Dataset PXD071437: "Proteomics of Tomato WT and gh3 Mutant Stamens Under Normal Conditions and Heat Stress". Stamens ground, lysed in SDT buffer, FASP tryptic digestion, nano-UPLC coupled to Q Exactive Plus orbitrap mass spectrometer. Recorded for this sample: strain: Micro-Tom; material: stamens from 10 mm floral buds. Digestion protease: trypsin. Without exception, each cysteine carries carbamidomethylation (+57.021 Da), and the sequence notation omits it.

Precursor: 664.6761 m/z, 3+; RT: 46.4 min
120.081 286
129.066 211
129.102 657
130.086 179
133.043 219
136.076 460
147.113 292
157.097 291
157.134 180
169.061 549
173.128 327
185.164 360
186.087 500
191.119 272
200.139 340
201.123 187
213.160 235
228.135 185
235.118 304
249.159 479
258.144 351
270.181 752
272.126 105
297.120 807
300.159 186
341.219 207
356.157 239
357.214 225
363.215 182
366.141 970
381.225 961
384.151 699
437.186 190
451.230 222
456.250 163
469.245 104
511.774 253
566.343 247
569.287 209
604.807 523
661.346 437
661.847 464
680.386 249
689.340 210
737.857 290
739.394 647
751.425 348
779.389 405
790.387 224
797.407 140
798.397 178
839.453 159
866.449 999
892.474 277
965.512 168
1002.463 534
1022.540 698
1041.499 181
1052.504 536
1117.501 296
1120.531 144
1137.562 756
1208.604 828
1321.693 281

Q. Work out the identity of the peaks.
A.
| m/z | ion |
|---|---|
| 147.113 | y1 +K |
| 381.225 | y3 +PH |
| 191.119 | y3++ |
| 566.343 | y5 +GK |
| 680.386 | y6 +N |
| 751.425 | y7 +A |
| 866.449 | y8 +D |
| 965.512 | y9 +V |
| 1022.540 | y10 +G |
| 511.774 | y10++ |
| 1137.562 | y11 +D |
| 569.287 | y11++ |
| 1208.604 | y12 +A |
| 604.807 | y12++ |
| 1321.693 | y13 +I |
| 661.346 | y13++ |
| 739.394 | y15++ +GV |
| 839.453 | y17++ +SI |
| 129.102 | y1-H2O |
| 130.086 | y1-NH3 |
| 363.215 | y3-H2O |
| 1120.531 | y11-NH3 |
| 169.061 | b2-H2O |
| 297.120 | b3-H2O |
| 384.151 | b4-H2O |
| 797.407 | b17-H2O++ |
| 157.097 | internal GV |
| 173.128 | internal SI-CO |
| 185.164 | internal VI-CO |
| 186.087 | internal GQ |
| 201.123 | internal SI |
| 213.160 | internal VI |
| 235.118 | internal PH |
| 258.144 | internal SIG |
| 270.181 | internal IGV |
| 272.126 | internal DGV |
| 300.159 | internal IAD |
| 341.219 | internal GVIA |
| 357.214 | internal SIGV |
| 661.847 | y13++ isotope |

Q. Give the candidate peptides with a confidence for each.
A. EGQSIGVIADGVDANGKPHK
P(correct): 99%